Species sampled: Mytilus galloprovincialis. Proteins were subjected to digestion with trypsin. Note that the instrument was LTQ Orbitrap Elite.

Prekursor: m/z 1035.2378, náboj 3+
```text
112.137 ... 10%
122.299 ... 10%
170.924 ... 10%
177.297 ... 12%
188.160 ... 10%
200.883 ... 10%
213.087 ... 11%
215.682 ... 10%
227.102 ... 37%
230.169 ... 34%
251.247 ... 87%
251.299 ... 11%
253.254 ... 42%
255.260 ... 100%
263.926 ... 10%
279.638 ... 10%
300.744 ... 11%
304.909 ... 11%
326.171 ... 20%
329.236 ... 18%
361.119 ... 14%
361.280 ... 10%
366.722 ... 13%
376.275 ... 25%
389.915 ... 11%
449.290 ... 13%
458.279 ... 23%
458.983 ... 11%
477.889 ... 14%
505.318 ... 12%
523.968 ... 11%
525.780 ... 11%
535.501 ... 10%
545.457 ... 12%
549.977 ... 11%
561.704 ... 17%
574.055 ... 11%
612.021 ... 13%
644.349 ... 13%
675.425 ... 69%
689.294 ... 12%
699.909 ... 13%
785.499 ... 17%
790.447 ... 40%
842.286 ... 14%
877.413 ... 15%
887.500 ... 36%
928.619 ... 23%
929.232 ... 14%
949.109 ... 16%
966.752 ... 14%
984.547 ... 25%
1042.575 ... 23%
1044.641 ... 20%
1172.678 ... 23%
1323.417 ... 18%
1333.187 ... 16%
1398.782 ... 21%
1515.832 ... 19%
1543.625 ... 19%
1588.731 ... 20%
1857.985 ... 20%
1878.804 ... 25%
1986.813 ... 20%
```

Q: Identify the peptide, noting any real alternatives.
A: [+229.1629]-VEIK[+229.1629]DEPEPEPEVLGPPN[+0.9840]GLEK[+229.1629] (very strong)

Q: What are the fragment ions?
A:
230.169	cleaved tag
326.171	internal PEV
329.236	b_1
376.275	y_1
458.279	b_2
505.318	y_2
675.425	y_4
790.447	y_5
887.500	y_6
928.619	b_4
984.547	y_7
1172.678	b_6
1398.782	b_8

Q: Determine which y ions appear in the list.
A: y1, y2, y4, y5, y6 and y7.

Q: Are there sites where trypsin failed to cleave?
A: 1 in total, after K4.